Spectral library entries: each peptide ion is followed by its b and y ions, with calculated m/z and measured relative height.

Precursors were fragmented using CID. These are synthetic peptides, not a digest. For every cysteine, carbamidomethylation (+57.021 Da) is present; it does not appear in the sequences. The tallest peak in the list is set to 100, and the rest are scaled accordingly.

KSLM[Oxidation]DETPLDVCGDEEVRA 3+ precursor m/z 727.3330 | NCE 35
718.337 | 100 [y6]; 703.321 | 53 [b12²⁺]
935.389 | 42 [y8]; 775.358 | 38 [y7]
623.305 | 34 [b11²⁺]; 573.771 | 25 [b10²⁺]
680.314 | 25 [y12²⁺]; 468.198 | 24 [y8²⁺]
967.922 | 24 [b17²⁺]; 821.371 | 21 [b7]
918.387 | 16 [b16²⁺]; 918.424 | 16 [b8]
591.281 | 13 [b5]; 246.156 | 13 [y2]
1026.448 | 12 [y18²⁺]; 575.246 | 11 [y10²⁺]
789.345 | 11 [b14²⁺]; 603.310 | 9 [y5]
1245.603 | 8 [b11]; 1149.484 | 8 [y10]
1146.535 | 8 [b10]; 474.267 | 8 [y4]
517.732 | 8 [y9²⁺]; 516.258 | 7 [b9²⁺]
1031.508 | 7 [b9]; 345.224 | 7 [y3]
720.323 | 7 [b6]; 853.866 | 7 [b15²⁺]
926.390 | 6 [y16²⁺]; 1034.457 | 5 [y9]
795.359 | 4 [y14²⁺]; 411.189 | 4 [b7²⁺]
476.254 | 4 [b4]; 329.218 | 3 [b3]
1045.972 | 3 [b18²⁺]; 388.183 | 3 [y7²⁺]
302.158 | 2 [y5²⁺]; 296.144 | 2 [b5²⁺]
1262.568 | 1 [y11]; 216.134 | 1 [b2]
1706.725 | 1 [b15]; 1405.634 | 1 [b12]

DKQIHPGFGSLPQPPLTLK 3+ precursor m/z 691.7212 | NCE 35
893.545 | 100 [y8]; 590.809 | 77 [b11²⁺]
668.434 | 72 [y6]; 447.276 | 71 [y8²⁺]
726.417 | 49 [y14²⁺]; 1180.611 | 37 [b11]
915.517 | 35 [y17²⁺]; 622.331 | 32 [b5]
677.890 | 21 [y13²⁺]; 534.267 | 18 [b10²⁺]
851.488 | 17 [y16²⁺]; 907.483 | 16 [b17²⁺]
964.025 | 12 [b18²⁺]; 703.365 | 8 [b13²⁺]
649.379 | 7 [y12²⁺]; 800.418 | 7 [b15²⁺]
571.381 | 7 [y5]; 796.493 | 6 [y7]
639.336 | 6 [b12²⁺]; 980.495 | 5 [b9]
462.240 | 5 [b8²⁺]; 503.818 | 5 [y9²⁺]
361.245 | 5 [y3]; 1067.527 | 4 [b10]
856.960 | 4 [b16²⁺]; 490.751 | 4 [b9²⁺]
776.405 | 3 [b7]; 485.272 | 3 [b4]
1006.630 | 3 [y9]; 1150.683 | 3 [y11]
547.334 | 3 [y10²⁺]; 751.891 | 3 [b14²⁺]
575.845 | 2 [y11²⁺]; 260.197 | 2 [y2]
372.188 | 2 [b3]; 719.383 | 2 [b6]
334.721 | 2 [y6²⁺]; 1093.662 | 2 [y10]
474.329 | 1 [y4]; 243.140 | 1 [b4²⁺]
1405.722 | 1 [b13]; 388.706 | 1 [b7²⁺]
244.129 | 1 [b2]; 360.195 | 1 [b6²⁺]
1354.773 | 1 [y13]; 286.194 | 1 [y5²⁺]
1277.664 | 1 [b12]

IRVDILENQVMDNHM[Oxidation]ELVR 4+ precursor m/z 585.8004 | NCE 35
630.297 | 100 [y10²⁺]; 541.304 | 98 [b9²⁺]
770.893 | 96 [b13²⁺]; 751.348 | 80 [y12²⁺]
597.372 | 55 [b5]; 501.234 | 52 [y12³⁺]
710.456 | 49 [b6]; 457.729 | 47 [y7²⁺]
515.243 | 43 [y8²⁺]; 694.326 | 39 [y11²⁺]
839.422 | 39 [b14²⁺]; 839.499 | 39 [b7]
420.253 | 37 [b7²⁺]; 420.534 | 37 [y10³⁺]
619.638 | 32 [y15³⁺]; 544.249 | 30 [y13³⁺]
815.869 | 28 [y13²⁺]; 484.288 | 23 [b4]
463.220 | 20 [y11³⁺]; 477.274 | 19 [b8²⁺]
663.349 | 18 [y5]; 516.314 | 18 [y4]
800.408 | 15 [y6]; 387.271 | 14 [y3]
656.358 | 14 [b11²⁺]; 986.467 | 12 [y16²⁺]
580.763 | 11 [y9²⁺]; 274.187 | 10 [y2]
185.134 | 10 [b3²⁺]; 299.190 | 9 [b5²⁺]
872.411 | 8 [y14²⁺]; 689.671 | 7 [b17³⁺]
369.261 | 7 [b3]; 651.977 | 6 [b16³⁺]
175.119 | 6 [y1]; 1081.600 | 5 [b9]
953.541 | 5 [b8]; 914.451 | 5 [y7]
332.178 | 4 [y5²⁺]; 270.192 | 3 [b2]
977.461 | 2 [b16²⁺]; 1029.478 | 1 [y8]
1083.538 | 1 [b18²⁺]; 1180.668 | 1 [b10]
194.139 | 1 [y3²⁺]; 1259.587 | 1 [y10]
1160.519 | 1 [y9]

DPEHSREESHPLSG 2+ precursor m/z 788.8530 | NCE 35
731.339 | 100 [y13²⁺]; 1204.498 | 13 [b10]
707.821 | 10 [b12²⁺]; 373.208 | 8 [y4]
722.322 | 7 [b6]; 618.292 | 6 [y11²⁺]
751.337 | 5 [b13²⁺]; 651.279 | 4 [b11²⁺]
602.753 | 4 [b10²⁺]; 980.407 | 3 [b8]
597.299 | 3 [y6]; 682.813 | 3 [y12²⁺]
1067.439 | 1 [b9]; 726.342 | 1 [y7]
1098.517 | 1 [y10]; 510.267 | 1 [y5]
851.364 | 1 [b7]; 1235.576 | 1 [y11]
855.384 | 1 [y8]; 1011.485 | 1 [y9]
566.221 | 1 [b5]; 479.188 | 1 [b4]
549.762 | 1 [y10²⁺]; 276.155 | 1 [y3]
428.196 | 1 [y8²⁺]; 426.186 | 1 [b7²⁺]
1301.551 | 1 [b11]; 342.130 | 1 [b3]
1414.635 | 1 [b12]; 1364.619 | 1 [y12]
506.246 | 1 [y9²⁺]